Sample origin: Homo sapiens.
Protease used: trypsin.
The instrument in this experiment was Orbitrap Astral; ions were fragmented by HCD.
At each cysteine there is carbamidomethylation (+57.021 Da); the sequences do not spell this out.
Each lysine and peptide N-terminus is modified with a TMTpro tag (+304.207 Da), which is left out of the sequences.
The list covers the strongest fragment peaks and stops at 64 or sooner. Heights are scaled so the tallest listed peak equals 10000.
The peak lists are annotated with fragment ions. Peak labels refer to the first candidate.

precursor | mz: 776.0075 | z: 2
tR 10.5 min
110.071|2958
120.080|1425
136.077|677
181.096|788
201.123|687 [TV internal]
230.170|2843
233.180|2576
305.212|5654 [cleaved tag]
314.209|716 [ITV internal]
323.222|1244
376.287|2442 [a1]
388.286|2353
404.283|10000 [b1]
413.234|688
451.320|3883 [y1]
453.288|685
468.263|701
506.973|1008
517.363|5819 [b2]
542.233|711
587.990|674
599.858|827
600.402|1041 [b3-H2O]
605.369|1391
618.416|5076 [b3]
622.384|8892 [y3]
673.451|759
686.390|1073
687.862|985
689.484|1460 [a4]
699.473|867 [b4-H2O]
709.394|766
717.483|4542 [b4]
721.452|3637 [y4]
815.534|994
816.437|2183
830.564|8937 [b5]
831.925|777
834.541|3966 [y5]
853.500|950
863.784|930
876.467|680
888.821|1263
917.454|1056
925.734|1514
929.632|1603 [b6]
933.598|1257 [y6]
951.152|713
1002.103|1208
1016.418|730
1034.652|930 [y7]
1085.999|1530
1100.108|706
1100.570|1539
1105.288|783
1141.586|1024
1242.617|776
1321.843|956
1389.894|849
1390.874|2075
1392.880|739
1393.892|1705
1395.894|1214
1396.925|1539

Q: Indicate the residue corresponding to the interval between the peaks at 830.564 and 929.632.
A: The residue matching the gap of 99.068 is valine (V), residue mass 99.068.

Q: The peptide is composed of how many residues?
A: A total of 9 residues.

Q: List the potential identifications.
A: VITVLVGNK - secure, 99%